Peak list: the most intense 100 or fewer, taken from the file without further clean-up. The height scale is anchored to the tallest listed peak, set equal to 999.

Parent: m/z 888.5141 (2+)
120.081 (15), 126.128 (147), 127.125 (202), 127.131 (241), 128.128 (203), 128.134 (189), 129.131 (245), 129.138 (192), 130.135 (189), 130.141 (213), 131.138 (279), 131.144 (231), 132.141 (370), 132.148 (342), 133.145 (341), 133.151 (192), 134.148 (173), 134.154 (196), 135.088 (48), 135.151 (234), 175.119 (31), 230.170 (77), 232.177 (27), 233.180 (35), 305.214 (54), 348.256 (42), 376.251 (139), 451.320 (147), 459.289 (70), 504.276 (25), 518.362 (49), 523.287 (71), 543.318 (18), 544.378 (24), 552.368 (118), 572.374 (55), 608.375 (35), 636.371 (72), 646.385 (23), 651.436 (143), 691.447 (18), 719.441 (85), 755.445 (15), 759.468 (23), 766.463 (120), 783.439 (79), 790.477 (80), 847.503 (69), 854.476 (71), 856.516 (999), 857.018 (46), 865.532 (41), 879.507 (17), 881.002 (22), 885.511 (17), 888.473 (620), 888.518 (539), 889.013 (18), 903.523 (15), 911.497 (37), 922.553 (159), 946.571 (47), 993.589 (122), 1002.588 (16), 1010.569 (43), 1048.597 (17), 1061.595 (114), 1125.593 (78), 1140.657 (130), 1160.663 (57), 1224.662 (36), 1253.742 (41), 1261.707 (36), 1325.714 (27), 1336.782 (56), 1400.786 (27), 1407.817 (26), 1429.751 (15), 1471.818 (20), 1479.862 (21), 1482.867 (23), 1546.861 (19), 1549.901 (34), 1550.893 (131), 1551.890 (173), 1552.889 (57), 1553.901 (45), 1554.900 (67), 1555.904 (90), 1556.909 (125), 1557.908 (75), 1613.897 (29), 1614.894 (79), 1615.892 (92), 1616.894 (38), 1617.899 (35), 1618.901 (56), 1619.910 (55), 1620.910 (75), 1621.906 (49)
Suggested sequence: [TMTpro]-AM[Oxidation]IFAGVDVTK[TMTpro], probability 0.99
Formula: C68[13C]14H136N14[15N]4O22S | Monoisotopic mass: 1775.0148 Da | Intensity explained: 77% | Backbone bonds with an ion: 10 of 10 | Protein's organism: Mus musculus | Order taken from the database: none
Matched peaks:
120.081: imm(F)
126.128: tag reporter
127.125: tag reporter
127.131: tag reporter
128.128: tag reporter
128.134: tag reporter
129.131: tag reporter
129.138: tag reporter
130.135: tag reporter
130.141: tag reporter
131.138: tag reporter
131.144: tag reporter
132.141: tag reporter
132.148: tag reporter
133.145: tag reporter
133.151: tag reporter
134.148: tag reporter
134.154: tag reporter
135.151: tag reporter
305.214: intact tag
348.256: a1
376.251: b1
451.320: y1
459.289: b2-CH4SO
523.287: b2
552.368: y2
572.374: b3-CH4SO
608.375: a3
636.371: b3
651.436: y3
719.441: b4-CH4SO
755.445: a4
766.463: y4
783.439: b4
790.477: b5-CH4SO
847.503: b6-CH4SO
854.476: b5
856.516: parent-CH4SO(2+)
857.018: parent-CH4SO(2+) 13C
865.532: y5
879.507: parent-H2O(2+)
888.518: parent(2+)
889.013: parent(2+) 13C
911.497: b6
922.553: y6
946.571: b7-CH4SO
993.589: y7
1010.569: b7
1061.595: b8-CH4SO
1125.593: b8
1140.657: y8
1160.663: b9-CH4SO
1224.662: b9
1253.742: y9
1261.707: b10-CH4SO
1325.714: b10
1336.782: y10-CH4SO
1400.786: y10

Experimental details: The origin of the sample is Mus musculus. Conditions of this sample: extract: streptavidin-enriched biotinylated proteins; fraction: fraction 9. Proteins were cut into peptides with trypsin. Fragmentation was done with HCD.